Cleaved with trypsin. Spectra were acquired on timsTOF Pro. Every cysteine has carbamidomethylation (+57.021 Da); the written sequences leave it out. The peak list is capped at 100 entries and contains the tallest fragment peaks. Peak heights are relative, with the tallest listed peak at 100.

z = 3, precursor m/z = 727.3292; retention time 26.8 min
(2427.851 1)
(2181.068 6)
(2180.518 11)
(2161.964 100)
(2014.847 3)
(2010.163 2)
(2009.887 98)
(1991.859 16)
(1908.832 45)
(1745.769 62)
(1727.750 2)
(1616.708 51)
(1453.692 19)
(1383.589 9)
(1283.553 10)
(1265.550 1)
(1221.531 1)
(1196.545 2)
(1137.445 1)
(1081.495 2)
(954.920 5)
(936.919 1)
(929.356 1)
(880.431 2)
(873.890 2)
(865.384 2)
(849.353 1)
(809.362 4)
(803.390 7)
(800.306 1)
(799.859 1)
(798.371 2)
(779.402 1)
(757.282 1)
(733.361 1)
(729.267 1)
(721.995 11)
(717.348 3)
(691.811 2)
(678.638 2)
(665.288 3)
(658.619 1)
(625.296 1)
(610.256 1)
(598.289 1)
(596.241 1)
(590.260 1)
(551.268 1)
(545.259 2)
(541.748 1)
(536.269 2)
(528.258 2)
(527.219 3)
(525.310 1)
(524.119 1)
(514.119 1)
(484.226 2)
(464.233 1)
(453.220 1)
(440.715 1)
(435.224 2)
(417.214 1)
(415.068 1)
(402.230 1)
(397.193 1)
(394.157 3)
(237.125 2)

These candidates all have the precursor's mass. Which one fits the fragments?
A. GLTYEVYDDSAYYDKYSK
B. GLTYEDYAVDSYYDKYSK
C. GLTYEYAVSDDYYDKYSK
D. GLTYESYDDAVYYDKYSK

Option C, GLTYEYAVSDDYYDKYSK. Matched b and y fragment ions: 8 for A, 8 for B, 12 for C and 8 for D.

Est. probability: 99%
Annotation: 2009.887 = y16+; 1745.769 = y14+; 1616.708 = y13+; 1908.832 = y15+; 1991.859 = y16-H2O+; 1283.553 = y10+; 803.390 = y6+; 954.920 = y15++; 527.219 = internal YEYA; 1081.495 = y8+; 1727.750 = y14-H2O+; 435.224 = b4+; 691.811 = y11++; 798.371 = b7+; 1265.550 = y10-H2O+; 417.214 = b4-H2O+; 525.310 = y4+; 590.260 = y9-NH3++; 799.859 = y13-H2O++